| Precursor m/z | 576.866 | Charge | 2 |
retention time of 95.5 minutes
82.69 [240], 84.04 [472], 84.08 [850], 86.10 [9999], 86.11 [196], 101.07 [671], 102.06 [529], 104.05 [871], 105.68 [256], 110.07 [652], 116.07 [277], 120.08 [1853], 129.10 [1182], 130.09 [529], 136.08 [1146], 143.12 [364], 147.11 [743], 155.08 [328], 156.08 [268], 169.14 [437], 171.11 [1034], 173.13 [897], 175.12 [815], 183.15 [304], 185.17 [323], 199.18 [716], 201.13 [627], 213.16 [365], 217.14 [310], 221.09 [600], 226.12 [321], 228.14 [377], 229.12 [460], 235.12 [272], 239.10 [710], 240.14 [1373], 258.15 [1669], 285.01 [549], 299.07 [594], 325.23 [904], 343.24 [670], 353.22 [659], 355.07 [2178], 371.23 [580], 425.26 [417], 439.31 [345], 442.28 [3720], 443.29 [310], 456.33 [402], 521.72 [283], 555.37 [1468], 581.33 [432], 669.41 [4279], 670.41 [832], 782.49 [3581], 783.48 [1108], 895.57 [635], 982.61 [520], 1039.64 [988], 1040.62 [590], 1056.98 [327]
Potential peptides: {"LGSLLNLPGIR": 0.99}
Cleavages seen: 8 of 10; Observed mass: 1151.717 Da
Peak labels:
86.10 L/I immonium
143.12 a(2)
155.08 int(PG)
171.11 b(2)
173.13 int(SL-CO)
175.12 y(1)
201.13 int(SL)
228.14 int(LN)
240.14 b(3)-H2O
258.15 b(3)
353.22 b(4)-H2O
371.23 b(4)
425.26 y(4)-NH3
442.28 y(4)
555.37 y(5)
581.33 b(6)-NH3
669.41 y(6)
782.49 y(7)
982.61 y(9)
1039.64 y(10)

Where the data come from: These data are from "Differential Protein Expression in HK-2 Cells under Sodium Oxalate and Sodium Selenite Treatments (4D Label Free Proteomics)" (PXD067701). Species: Homo sapiens. Conditions of this sample: strain: HK-2; material: cells. Digestion protease: trypsin. Acquisition details: instrument Q Exactive, fragmentation HCD.